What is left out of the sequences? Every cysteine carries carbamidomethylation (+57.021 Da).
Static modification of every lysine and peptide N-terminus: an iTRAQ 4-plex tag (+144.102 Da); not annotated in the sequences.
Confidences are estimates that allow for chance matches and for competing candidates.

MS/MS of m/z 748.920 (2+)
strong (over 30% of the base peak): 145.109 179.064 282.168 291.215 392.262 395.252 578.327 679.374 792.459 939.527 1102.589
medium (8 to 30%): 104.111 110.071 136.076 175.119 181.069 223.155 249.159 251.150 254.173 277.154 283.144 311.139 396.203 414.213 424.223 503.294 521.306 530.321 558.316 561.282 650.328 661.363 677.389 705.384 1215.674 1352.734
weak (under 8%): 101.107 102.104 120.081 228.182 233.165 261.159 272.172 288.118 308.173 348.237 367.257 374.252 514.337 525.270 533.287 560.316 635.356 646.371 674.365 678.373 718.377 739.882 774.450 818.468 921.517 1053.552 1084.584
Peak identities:
- 291.215: y(1) +K
- 392.262: y(2) +T
- 521.306: y(3) +E
- 578.327: y(4) +G
- 679.374: y(5) +T
- 792.459: y(6) +I
- 939.527: y(7) +F
- 1102.589: y(8) +Y
- 1215.674: y(9) +I
- 282.168: b(1) +H
- 395.252: b(2) +I
- 558.316: b(3) +Y
- 705.384: b(4) +F
- 818.468: b(5) +I
- 374.252: y(2)-H2O
- 503.294: y(3)-H2O
- 560.316: y(4)-H2O
- 661.363: y(5)-H2O
- 774.450: y(6)-H2O
- 921.517: y(7)-H2O
- 1084.584: y(8)-H2O
- 254.173: a(1)
- 367.257: a(2)
- 530.321: a(3)
- 677.389: a(4)
- 233.165: int(FI-CO)
- 249.159: int(IY-CO)
- 261.159: int(FI)
- 277.154: int(IY)
- 283.144: int(YF-CO)
- 288.118: int(TGE)
- 311.139: int(YF)
- 424.223: int(IYF)
- 525.270: int(YFIT)
- 110.071: immonium H
- 120.081: immonium F
- 136.076: immonium Y
- 145.109: tag ion
Putative IDs:
1. HIYFITGETK, firm
Mods: only the fixed ones; Matched intensity: 77%; Source protein: Heat shock protein HSP 90-alpha (Hsp90aa1, P07901)

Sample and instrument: Sample from Mus musculus. The sample: material: sperm; itraq mix: Cmtm4 knockout and wild type. The digestion used trypsin. Tandem mass spectra were obtained on Q Exactive.